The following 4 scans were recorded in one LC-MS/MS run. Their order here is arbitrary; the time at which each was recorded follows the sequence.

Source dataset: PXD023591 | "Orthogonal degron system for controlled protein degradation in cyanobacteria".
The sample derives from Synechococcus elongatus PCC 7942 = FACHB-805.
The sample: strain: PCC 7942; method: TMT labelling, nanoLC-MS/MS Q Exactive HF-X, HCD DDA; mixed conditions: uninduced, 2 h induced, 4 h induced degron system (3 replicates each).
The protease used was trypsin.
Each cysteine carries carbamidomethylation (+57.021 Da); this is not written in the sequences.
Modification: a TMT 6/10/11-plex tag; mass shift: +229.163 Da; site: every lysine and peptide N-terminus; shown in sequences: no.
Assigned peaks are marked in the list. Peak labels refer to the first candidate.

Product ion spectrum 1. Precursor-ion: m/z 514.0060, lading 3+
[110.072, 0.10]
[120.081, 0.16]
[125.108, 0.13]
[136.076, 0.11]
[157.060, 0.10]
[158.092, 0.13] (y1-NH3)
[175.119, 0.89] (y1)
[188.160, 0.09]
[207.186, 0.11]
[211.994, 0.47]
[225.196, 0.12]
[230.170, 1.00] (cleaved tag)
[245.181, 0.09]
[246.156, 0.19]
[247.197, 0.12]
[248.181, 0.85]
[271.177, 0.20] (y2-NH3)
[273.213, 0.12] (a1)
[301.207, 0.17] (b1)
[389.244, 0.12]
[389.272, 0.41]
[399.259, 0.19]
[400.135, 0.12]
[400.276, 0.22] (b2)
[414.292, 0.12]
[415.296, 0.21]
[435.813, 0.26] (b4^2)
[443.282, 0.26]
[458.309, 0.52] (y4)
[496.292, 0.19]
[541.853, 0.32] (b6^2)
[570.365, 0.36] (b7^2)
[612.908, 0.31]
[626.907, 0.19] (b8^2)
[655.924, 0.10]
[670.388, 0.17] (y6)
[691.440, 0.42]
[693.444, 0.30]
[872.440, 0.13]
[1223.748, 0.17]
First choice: AVLKPDGIIR
How sure: secure
Recorded at 44.7 min

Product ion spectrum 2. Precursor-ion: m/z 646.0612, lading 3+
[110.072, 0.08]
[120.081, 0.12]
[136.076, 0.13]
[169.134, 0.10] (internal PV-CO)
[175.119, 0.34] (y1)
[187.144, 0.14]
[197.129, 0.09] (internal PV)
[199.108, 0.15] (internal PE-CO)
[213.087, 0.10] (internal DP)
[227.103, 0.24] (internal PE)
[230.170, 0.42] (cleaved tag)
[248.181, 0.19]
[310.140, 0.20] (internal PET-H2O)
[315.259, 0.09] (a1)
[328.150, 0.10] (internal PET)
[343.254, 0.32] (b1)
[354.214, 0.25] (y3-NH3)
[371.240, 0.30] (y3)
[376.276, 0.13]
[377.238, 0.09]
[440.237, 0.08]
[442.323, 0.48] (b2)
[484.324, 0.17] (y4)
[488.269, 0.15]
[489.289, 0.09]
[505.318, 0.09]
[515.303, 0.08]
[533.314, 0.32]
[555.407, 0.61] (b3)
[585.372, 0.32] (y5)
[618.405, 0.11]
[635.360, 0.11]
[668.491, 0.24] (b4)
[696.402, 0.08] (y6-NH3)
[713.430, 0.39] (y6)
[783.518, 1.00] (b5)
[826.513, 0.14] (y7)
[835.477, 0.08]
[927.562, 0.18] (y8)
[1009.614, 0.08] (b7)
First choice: LVLIDPETLQTLPVR
How sure: secure
Recorded at 93.2 min

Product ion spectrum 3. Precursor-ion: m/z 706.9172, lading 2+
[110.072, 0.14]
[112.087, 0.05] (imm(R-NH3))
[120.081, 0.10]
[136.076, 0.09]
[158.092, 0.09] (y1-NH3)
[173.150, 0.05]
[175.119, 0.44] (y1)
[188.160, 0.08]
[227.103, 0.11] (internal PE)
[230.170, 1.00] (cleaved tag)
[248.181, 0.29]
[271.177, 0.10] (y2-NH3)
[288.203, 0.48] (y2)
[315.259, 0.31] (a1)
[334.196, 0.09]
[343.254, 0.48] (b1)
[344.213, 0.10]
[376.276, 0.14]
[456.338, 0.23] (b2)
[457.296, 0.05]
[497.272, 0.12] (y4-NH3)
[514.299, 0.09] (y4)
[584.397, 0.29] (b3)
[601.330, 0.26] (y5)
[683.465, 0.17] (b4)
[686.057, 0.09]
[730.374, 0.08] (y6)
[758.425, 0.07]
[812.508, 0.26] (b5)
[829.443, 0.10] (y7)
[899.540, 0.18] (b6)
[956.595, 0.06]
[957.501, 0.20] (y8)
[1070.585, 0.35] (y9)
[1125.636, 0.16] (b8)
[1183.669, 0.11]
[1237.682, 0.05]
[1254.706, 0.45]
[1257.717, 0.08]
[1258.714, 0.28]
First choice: IIQVESPELR
How sure: secure
Recorded at 56.8 min

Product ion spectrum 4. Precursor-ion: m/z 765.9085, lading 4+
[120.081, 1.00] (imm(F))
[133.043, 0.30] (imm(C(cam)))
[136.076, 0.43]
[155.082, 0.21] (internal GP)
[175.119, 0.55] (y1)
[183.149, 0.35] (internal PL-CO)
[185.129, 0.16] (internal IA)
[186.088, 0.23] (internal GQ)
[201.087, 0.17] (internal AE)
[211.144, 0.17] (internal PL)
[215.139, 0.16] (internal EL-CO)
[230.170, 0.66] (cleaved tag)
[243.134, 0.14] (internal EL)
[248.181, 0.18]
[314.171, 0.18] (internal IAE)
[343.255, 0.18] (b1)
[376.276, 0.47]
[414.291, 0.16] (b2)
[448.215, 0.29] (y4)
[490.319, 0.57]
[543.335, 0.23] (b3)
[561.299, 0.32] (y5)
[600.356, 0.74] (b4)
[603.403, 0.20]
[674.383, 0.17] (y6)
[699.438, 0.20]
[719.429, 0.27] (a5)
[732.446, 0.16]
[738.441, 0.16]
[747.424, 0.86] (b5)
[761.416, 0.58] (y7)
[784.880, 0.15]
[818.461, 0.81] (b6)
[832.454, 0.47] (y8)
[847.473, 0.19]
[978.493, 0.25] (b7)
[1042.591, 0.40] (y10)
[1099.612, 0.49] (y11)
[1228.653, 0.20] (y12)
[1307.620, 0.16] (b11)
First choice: LAEGFACGSGQVIAELEGPLASLLSGER
How sure: secure
Recorded at 120.4 min